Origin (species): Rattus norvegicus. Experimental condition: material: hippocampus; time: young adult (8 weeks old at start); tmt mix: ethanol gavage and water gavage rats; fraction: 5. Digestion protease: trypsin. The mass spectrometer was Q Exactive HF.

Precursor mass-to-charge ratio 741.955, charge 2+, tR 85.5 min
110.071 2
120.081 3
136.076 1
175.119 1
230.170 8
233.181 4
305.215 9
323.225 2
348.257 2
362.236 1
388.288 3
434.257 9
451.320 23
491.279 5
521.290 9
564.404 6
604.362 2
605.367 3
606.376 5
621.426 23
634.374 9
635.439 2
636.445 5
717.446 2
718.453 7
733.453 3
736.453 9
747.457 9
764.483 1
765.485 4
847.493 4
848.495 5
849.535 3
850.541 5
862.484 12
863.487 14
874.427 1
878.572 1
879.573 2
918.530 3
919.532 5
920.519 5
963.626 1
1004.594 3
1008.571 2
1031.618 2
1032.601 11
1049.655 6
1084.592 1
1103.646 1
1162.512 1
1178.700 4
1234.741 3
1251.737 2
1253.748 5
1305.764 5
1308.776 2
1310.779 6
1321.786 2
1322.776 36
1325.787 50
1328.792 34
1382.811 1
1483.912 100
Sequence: [TMTpro]-ESLIDGIK[TMTpro]
Probability: 50%
Runners-up: [TMTpro]-ESILDGLK[TMTpro] (prob. 50%)
Leucine and isoleucine cannot be told apart here.
Precursor neutral mass: 1481.895 Da
Assigned peaks for the first candidate: {"305.215": "whole tag", "434.257": "b1", "451.320": "y1", "521.290": "b2", "564.404": "y2", "606.376": "a3", "621.426": "y3", "634.374": "b3", "736.453": "y4", "747.457": "b4", "849.535": "y5", "862.484": "b5", "1049.655": "y7"}